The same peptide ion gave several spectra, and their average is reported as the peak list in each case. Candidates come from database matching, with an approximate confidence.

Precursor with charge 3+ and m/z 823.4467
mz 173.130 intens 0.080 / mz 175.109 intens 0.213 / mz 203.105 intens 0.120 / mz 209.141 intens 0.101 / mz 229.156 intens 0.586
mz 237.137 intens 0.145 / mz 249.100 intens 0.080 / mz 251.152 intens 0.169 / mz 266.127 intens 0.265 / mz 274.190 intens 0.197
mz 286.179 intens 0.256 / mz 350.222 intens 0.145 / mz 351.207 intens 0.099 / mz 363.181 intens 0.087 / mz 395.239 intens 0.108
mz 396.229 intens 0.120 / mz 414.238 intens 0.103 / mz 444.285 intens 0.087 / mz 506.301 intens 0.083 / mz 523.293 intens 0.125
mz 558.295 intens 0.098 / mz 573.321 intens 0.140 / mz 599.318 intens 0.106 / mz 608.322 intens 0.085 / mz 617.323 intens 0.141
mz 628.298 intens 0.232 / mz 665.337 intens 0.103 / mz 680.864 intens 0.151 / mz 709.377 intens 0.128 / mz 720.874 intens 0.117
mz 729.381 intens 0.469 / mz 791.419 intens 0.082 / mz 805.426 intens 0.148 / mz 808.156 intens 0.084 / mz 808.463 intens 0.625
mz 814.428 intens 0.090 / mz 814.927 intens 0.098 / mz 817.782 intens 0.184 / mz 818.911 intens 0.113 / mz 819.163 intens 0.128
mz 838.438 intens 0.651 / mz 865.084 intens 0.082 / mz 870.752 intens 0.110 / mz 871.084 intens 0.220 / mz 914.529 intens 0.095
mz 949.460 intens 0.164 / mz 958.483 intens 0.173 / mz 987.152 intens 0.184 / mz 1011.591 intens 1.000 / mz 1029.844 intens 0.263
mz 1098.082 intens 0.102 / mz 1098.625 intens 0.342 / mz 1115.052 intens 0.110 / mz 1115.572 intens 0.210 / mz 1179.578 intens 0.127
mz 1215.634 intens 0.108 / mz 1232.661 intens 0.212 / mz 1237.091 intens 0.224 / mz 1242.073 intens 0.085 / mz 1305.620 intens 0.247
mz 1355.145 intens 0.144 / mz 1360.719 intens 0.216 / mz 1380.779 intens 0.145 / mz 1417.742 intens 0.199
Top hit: SLNQRFPDKENKPGEVILEVR
Est. probability: 90%
Close rivals: -
PTMs: none | Formula: C108H178N32O34 | Theoretical neutral mass: 2467.3183 Da | Cleavages seen: 7 of 20 | Protein: Galactose/methyl galactoside import ATP-binding protein MglA (mglA, P0AAG8)
Labelled peaks:
* 173.130 = a2
* 274.190 = y2
* 506.301 = y9 2+
* 599.318 = b5
* 608.322 = b10 2+
* 665.337 = b11 2+
* 720.874 = b12-NH3 2+
* 729.381 = b12 2+
* 817.782 = precursor-NH3 3+
* 914.529 = y8
* 958.483 = b8
* 1011.591 = y9
* 1098.082 = b19 2+
* 1215.634 = b10

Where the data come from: The material is from Escherichia coli. The fragments were produced by HCD.